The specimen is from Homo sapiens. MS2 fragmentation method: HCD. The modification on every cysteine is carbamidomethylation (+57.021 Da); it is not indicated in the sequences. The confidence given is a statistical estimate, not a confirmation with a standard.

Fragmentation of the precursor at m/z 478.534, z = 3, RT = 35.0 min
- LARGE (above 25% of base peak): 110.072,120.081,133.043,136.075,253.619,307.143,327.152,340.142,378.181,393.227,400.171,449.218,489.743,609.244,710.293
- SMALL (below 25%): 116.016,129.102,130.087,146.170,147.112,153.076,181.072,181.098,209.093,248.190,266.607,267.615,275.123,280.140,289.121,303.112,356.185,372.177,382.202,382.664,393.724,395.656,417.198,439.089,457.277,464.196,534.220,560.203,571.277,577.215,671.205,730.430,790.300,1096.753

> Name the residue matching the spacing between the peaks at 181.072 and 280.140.
Difference 99.068, in line with valine (V) (residue mass 99.068).

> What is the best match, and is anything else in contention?
1. [+43.0058]-HVHCFTCAACK | 99%

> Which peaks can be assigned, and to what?
imm. H = 110.072, imm. F = 120.081, y1-H2O = 129.102, y1-NH3 = 130.087, imm. C(cam) = 133.043, y1 = 147.112, a1 = 153.076, b1 = 181.072, b2 = 280.140, b4++ = 289.121, internal-CAA = 303.112, y2 = 307.143, y3 = 378.181, b3 = 417.198, y4 = 449.218, y5 = 609.244, y6 = 710.293

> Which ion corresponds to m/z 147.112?
m/z: 147.112 | Ion: y1 | Description: the last residue (K), charge 1+

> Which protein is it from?
PDZ and LIM domain protein 7 (PDLIM7, Q9NR12), residues 361 to 371.

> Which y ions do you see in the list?
y1, y2, y3, y4, y5 and y6.